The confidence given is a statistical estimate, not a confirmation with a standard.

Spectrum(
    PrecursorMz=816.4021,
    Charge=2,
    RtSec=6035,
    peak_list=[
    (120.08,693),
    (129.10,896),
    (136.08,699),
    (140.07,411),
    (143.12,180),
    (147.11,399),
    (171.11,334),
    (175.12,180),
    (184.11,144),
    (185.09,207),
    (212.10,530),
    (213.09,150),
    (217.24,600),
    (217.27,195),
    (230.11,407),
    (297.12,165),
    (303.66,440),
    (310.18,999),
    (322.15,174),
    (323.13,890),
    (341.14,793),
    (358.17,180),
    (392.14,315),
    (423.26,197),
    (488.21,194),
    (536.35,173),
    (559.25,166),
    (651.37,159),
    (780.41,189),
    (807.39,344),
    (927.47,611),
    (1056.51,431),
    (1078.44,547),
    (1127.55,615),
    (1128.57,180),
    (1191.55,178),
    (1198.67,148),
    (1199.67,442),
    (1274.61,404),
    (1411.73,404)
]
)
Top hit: QTQFAEFEDLIYK [very high]
Mass error: +1.1 ppm | Bonds covered: 11 of 12 | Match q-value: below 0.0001 | Protein: Oligoendopeptidase F (pepF, A0AAX1K545) | Protein positions: 456-468 | Measured neutral mass: 1630.790 Da | Residues whose order the peaks leave open: Q1-T2
Peak labels: {"120.08": "imm. F", "129.10": "y1-H2O", "136.08": "imm. Y", "147.11": "y1", "212.10": "b2-H2O", "213.09": "b2-NH3", "230.11": "b2", "310.18": "y2", "341.14": "b3-NH3", "358.17": "b3", "392.14": "internal FED", "423.26": "y3", "488.21": "b4-NH3", "536.35": "y4", "559.25": "b5-NH3", "651.37": "y5", "780.41": "y6", "807.39": "prec-H2O++", "927.47": "y7", "1056.51": "y8", "1078.44": "b9-H2O", "1127.55": "y9", "1191.55": "b10-H2O", "1274.61": "y10"}

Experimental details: The material is from Streptococcus mutans serotype C. Sample conditions: material: cytoplasmic membrane; medium: Terleckyj defined medium; genotype: wild type. The proteins underwent trypsin digestion. Mass spectrometer: Q Exactive HF.